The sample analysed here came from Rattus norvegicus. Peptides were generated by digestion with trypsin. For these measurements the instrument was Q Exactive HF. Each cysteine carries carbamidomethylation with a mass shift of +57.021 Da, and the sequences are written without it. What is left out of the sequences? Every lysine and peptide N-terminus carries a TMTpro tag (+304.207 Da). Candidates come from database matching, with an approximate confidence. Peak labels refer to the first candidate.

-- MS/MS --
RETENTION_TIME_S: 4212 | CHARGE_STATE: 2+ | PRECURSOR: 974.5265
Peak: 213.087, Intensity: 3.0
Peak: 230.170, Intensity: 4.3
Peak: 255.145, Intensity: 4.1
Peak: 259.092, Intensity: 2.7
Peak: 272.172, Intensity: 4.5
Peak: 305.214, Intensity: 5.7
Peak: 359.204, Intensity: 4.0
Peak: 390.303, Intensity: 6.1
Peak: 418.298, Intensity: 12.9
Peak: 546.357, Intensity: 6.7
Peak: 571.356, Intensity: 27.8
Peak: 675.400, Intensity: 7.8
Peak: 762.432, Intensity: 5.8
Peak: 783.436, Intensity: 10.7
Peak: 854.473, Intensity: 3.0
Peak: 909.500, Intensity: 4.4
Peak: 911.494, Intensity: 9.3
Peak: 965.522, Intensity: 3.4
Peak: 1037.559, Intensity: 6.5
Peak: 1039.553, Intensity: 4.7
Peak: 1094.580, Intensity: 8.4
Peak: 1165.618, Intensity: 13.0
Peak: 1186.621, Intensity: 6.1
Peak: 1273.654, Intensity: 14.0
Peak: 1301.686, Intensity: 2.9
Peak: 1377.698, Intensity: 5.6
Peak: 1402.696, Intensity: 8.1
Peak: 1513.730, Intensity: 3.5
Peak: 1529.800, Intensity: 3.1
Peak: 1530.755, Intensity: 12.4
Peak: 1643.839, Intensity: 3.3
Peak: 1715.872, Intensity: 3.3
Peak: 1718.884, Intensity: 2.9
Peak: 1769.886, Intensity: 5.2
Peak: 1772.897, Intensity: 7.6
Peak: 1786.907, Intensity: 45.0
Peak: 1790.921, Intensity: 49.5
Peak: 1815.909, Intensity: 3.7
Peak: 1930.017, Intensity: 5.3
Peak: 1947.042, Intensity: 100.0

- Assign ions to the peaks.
  y2 +PR (272.172), y3 +S (359.204), y5 +VI (571.356), y7 +PD (783.436), y8 +A (854.473), y9 +G (911.494), y10 +Q (1039.553), y11 +F (1186.621), y12 +S (1273.654), y13 +E (1402.696), y14 +Q (1530.755), b1 +L (418.298), b2 +Q (546.357), b3 +E (675.400), b4 +S (762.432), b5 +F (909.500), b6 +Q (1037.559), b7 +G (1094.580), b8 +A (1165.618), b10 +PD (1377.698), y2-17 (255.145), y14-17 (1513.730), a1 (390.303), p-18^2 (965.522), PD internal (213.087), cleaved tag (305.214)

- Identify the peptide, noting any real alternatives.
  LQESFQGAPDVISPR (99%)